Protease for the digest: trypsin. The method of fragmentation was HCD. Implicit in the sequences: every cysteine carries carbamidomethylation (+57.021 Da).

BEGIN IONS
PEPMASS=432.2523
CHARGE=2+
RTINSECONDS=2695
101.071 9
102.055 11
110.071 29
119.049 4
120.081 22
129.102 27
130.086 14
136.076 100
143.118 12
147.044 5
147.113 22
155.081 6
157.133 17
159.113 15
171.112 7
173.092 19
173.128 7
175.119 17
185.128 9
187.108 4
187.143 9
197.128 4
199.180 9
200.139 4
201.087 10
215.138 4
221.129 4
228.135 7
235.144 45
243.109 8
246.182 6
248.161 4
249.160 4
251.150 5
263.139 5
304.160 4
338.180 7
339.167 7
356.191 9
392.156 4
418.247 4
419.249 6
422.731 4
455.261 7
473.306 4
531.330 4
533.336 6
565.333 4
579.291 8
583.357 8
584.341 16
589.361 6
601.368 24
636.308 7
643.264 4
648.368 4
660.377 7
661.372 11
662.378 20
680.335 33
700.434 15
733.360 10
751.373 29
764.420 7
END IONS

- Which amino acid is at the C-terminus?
  Lysine (K).

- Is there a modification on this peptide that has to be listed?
  Modifications to report: none.

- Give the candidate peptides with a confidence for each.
  YVQNIVK (confidence 99%)

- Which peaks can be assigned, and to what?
  y1 147.11 | y2 246.18 | y4 473.31 | y5 601.37 | y6 700.43 | b2 263.14 | y1-H2O 129.10 | y1-NH3 130.09 | y5-NH3 584.34 | a2 235.14 | internal QNI 356.19 | internal VQNI 455.26 | imm Q 101.07 | imm Y 136.08

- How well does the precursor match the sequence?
  The computed m/z is 432.2529; the error is therefore -1.4 ppm.